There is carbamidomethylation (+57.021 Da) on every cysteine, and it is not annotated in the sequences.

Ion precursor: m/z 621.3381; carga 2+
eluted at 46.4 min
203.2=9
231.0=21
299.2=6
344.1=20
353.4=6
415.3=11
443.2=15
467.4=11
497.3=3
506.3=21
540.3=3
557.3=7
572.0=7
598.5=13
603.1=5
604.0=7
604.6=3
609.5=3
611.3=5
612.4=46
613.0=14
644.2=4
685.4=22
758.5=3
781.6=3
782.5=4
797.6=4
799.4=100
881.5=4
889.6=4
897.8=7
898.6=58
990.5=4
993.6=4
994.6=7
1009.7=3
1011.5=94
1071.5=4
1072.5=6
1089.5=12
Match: VMLVNSMNTVK(+6)
Match probability: 0.99
Alternatives: none in contention
Modified residues: a heavy SILAC label on K11
Formula: C46[13C]6H94N14O16S2
Theoretical neutral mass: 1240.6615 Da
Error: +0.1 ppm
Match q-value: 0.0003
Protein's organism: Mus musculus
Order not shown by the fragments: none
What each peak is:
799.4  y7
1011.5  y9
898.6  y8
612.4  precursor-18(2+)
685.4  y6
506.3  y9(2+)
231.0  b2
344.1  b3
443.2  b4
598.5  y5
1089.5  b10
467.4  y4
415.3  a4
203.2  a2
572.0  y10(2+)
994.6  y9-17
557.3  b5
353.4  y3
1072.5  b10-17
1071.5  b10-18
993.6  y9-18
644.2  b6
881.5  y8-17
889.6  b8
990.5  b9
781.6  y7-18
758.5  b7-17
540.3  b5-17

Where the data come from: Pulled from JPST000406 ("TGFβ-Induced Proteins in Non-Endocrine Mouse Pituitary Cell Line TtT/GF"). The sample was sourced from Mus musculus. Sample details: strain: TtT/GF; material: cultured cells; silac mix: vehicle (light) and SB431542 TGFβ receptor I inhibitor (heavy); fraction: fraction 15. Digestion enzyme: trypsin. These spectra were measured on LTQ Orbitrap. Low-resolution MS/MS; allow 0.5 m/z on fragment masses.